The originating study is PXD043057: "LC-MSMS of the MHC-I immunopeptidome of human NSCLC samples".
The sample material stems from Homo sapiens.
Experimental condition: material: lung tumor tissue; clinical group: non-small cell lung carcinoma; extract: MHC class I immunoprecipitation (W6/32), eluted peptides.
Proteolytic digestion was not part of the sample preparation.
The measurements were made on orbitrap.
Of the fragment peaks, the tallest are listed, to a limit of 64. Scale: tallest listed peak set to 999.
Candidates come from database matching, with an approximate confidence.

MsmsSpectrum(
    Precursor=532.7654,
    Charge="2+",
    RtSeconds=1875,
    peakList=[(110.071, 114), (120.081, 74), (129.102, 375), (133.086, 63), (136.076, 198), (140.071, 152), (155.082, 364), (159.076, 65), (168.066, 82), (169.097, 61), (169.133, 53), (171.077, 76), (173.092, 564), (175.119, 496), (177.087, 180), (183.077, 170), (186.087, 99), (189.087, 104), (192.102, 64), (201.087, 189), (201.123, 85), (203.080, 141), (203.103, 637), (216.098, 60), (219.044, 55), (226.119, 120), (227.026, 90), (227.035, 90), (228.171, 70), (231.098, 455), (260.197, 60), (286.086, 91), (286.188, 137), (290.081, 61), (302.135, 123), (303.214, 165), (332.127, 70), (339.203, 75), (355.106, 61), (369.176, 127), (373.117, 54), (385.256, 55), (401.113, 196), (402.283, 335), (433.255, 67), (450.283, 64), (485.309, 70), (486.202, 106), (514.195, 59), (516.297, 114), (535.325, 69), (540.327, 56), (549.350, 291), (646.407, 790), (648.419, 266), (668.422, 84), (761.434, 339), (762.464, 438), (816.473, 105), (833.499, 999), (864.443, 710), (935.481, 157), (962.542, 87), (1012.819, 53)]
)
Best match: EACDIMVKR (confidence 0.99)
Mods: none
Intensity explained: 40%
Cleavages seen: 7 of 8
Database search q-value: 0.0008
Source protein: E3 UFM1-protein ligase 1 (UFL1, O94874)
Neutral mass: 1063.516 Da
Peak identities:
| m/z | ion |
|---|---|
| 646.407 | y5+ |
| 864.443 | y7+ |
| 173.092 | a2+ |
| 175.119 | y1+ |
| 761.434 | y6+ |
| 402.283 | y3+ |
| 401.113 | b4-H2O+ |
| 201.087 | b2+ |
| 183.077 | b2-H2O+ |
| 303.214 | y2+ |
| 935.481 | y8+ |
| 286.188 | y2-NH3+ |
| 516.297 | y4-NH3+ |
| 286.086 | b3-H2O+ |
| 332.127 | int. CDI |
| 290.081 | int. ACD |
| 514.195 | b5-H2O+ |
| 385.256 | y3-NH3+ |
Probably mixed in: TEANVVRKF/2 at m/z 532.30, with b2+ 231.098, b3+ 302.135, y3+ 450.283, y4+ 549.350, y5+ 648.419, y6+ 762.464, y7+ 833.499, y8+ 962.542